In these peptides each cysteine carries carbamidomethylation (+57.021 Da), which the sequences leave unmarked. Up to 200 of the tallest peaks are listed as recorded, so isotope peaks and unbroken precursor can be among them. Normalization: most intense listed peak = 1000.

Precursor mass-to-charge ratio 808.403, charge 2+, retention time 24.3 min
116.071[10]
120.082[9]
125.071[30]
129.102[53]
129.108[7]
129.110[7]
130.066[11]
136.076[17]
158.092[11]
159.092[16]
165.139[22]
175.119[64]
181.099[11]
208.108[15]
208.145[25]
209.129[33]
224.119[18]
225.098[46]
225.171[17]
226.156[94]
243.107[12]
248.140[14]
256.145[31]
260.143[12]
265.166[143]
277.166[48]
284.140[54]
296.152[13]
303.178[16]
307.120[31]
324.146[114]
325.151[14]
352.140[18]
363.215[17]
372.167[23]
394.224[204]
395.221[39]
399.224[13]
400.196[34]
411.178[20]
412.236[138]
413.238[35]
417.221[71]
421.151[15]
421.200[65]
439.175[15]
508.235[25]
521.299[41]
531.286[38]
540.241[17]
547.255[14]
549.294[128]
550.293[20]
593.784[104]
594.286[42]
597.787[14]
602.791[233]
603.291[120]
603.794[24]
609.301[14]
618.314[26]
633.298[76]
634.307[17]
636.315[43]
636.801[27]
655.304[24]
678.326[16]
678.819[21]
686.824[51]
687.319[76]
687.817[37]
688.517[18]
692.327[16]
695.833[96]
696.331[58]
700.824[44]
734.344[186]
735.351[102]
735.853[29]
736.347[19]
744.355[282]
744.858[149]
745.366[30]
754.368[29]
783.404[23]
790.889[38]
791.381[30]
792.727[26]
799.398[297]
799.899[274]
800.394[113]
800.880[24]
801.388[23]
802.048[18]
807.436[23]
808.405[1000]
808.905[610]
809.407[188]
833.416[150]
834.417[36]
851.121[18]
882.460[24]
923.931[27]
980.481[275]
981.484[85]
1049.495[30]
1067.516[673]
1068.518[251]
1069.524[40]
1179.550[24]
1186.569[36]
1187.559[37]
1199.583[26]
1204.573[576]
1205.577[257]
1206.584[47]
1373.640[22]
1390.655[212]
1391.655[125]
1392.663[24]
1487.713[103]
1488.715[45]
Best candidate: KPWHSFVTSENQR
Chance of being right: 0.99
Modified residues: none
Cleavages seen: 11 of 12
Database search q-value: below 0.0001
Precursor neutral mass: 1614.791 Da
Stretches of unproven order: S9-E10
Peak labels: 120.082 = imm F; 158.092 = y1-NH3; 159.092 = imm W; 175.119 = y1; 208.145 = b2-H2O; 209.129 = b2-NH3; 225.098 = int. HS; 226.156 = b2; 243.107 = int. NQ; 256.145 = int. PW-CO; 284.140 = int. PW; 296.152 = int. WH-CO; 303.178 = y2; 324.146 = int. WH; 325.151 = int. WH+i; 372.167 = int. HSF; 394.224 = b3-H2O; 400.196 = y3-NH3; 411.178 = int. WHS; 412.236 = b3; 413.238 = b3+i; 417.221 = y3; 421.200 = int. PWH; 508.235 = int. PWHS; 521.299 = a4; 531.286 = b4-H2O; 549.294 = b4; 550.293 = b4+i; 593.784 = y10-H2O(2+); 594.286 = y10-H2O(2+)+i; 602.791 = y10(2+); 603.291 = y10(2+)+i; 603.794 = y10(2+)+2i; 618.314 = b5-H2O; 633.298 = y5; 634.307 = y5+i; 655.304 = int. PWHSF; 686.824 = y11-H2O(2+); 687.319 = y11-NH3(2+); 687.817 = y11-NH3(2+)+i; 695.833 = y11(2+); 696.331 = y11(2+)+i; 734.344 = y6; 735.351 = y6+i; 744.355 = y12(2+); 744.858 = y12(2+)+i; 745.366 = y12(2+)+2i; 754.368 = int. PWHSFV; 799.398 = p-H2O(2+); 799.899 = p-H2O(2+)+i; 800.394 = p-H2O(2+)+2i; 808.405 = p(2+); 808.905 = p(2+)+i; 809.407 = p(2+)+2i; 833.416 = y7; 834.417 = y7+i; 882.460 = b7; 980.481 = y8; 981.484 = y8+i; 1049.495 = y9-H2O; 1067.516 = y9; 1068.518 = y9+i; 1069.524 = y9+2i; 1186.569 = y10-H2O; 1199.583 = b10; 1204.573 = y10; 1205.577 = y10+i; 1206.584 = y10+2i; 1390.655 = y11; 1391.655 = y11+i; 1392.663 = y11+2i; 1487.713 = y12; 1488.715 = y12+i

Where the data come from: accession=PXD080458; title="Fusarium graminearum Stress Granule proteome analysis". Sample origin: Fusarium graminearum. Conditions of this sample: extract: stress granule-enriched fraction. The sample was digested using trypsin. MS used: Q Exactive.